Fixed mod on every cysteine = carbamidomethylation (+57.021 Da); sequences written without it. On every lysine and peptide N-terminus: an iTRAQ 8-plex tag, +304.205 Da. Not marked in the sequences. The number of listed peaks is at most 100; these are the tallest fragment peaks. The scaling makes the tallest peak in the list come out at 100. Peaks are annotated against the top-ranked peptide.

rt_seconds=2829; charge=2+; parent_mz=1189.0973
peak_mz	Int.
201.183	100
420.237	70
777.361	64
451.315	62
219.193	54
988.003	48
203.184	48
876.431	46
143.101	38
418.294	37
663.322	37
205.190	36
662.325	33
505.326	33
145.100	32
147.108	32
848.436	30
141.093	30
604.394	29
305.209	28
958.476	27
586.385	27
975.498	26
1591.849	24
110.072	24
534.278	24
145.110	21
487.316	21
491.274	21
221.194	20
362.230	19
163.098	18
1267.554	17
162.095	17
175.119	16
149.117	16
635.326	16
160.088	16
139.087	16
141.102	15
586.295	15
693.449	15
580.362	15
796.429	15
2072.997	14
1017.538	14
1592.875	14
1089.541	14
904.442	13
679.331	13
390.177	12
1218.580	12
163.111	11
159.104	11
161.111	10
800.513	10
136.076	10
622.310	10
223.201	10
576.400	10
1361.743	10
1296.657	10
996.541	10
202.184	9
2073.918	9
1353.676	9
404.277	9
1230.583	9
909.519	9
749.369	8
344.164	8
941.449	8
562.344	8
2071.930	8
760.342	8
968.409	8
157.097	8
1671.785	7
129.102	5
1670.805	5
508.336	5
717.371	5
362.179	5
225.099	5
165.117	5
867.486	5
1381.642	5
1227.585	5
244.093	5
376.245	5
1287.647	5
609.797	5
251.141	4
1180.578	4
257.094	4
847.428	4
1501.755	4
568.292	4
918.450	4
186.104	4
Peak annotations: 451.315 = y1, 580.362 = y2, 909.519 = y5, 996.541 = y6, 1501.755 = y10, 420.237 = b1, 534.278 = b2, 663.322 = b3, 777.361 = b4, 876.431 = b5, 975.498 = b6, 1089.541 = b7, 1218.580 = b8, 1381.642 = b9, 562.344 = y2-H2O, 760.342 = b4-NH3, 958.476 = b6-NH3, 635.326 = a3, 749.369 = a4, 848.436 = a5, 1180.578 = p-NH3++, 136.076 = immonium Y, 305.209 = intact tag
Peptide: DNENVVNEYSSELEK (near certain)
Modified residues: only the fixed ones
Elemental formula: C87[13C]14H161N25[15N]2O38
Calculated monoisotopic mass: 2376.1906 Da
Mass error: -4.4 ppm
Explained intensity: 30%
Bonds covered: 12 of 14
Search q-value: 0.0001
Protein: Fibrinogen beta chain (FGB, P02675)
Position in protein: 164-178
Taxon: Homo sapiens
Precursor neutral mass: 2376.180 Da
Order not fixed by the main ion series: S11-L13

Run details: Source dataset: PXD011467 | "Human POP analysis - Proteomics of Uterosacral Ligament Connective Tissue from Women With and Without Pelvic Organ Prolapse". Sample organism: Homo sapiens. Conditions of this sample: material: uterosacral ligament connective tissue. The digestion used trypsin. Instrument for these spectra: Q Exactive.